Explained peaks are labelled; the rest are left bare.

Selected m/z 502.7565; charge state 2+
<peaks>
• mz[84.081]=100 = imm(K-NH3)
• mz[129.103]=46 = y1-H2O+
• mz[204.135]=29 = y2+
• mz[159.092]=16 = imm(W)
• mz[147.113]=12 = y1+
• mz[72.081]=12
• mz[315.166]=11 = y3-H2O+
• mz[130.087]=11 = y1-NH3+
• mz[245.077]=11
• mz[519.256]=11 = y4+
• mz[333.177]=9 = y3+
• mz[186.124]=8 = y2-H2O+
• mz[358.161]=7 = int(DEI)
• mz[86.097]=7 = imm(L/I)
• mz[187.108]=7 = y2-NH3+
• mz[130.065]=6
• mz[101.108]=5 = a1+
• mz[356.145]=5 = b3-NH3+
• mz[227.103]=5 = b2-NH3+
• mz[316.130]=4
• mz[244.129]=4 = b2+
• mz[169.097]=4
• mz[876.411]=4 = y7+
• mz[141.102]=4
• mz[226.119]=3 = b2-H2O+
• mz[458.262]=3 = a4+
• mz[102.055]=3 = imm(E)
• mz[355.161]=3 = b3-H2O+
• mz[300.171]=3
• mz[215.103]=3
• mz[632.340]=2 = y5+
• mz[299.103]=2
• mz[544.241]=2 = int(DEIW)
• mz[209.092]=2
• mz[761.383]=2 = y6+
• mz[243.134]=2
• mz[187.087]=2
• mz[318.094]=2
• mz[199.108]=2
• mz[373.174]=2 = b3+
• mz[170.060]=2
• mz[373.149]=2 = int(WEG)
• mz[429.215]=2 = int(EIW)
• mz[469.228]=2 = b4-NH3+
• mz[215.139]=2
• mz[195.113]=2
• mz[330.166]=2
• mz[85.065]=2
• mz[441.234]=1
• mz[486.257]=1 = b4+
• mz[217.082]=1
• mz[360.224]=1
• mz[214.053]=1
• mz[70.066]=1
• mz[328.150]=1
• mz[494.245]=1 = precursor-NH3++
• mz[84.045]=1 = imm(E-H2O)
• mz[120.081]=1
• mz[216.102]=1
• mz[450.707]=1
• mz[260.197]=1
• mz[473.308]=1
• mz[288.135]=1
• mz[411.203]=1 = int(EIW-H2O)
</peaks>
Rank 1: KDEIWEGK (confident)
Mass error: +1.0 ppm | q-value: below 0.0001 | Source protein: Aerobic glycerol-3-phosphate dehydrogenase (glpD, Q99UH2) | Residues: 358-365 | Protein's organism: Staphylococcus aureus | Precursor neutral mass: 1003.498 Da

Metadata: Species sampled: Staphylococcus aureus. Conditions of this sample: strain: SA191REV (sequence type 239); material: cells; medium: LB. The sample was digested using trypsin. Note that the instrument was Q Exactive HF.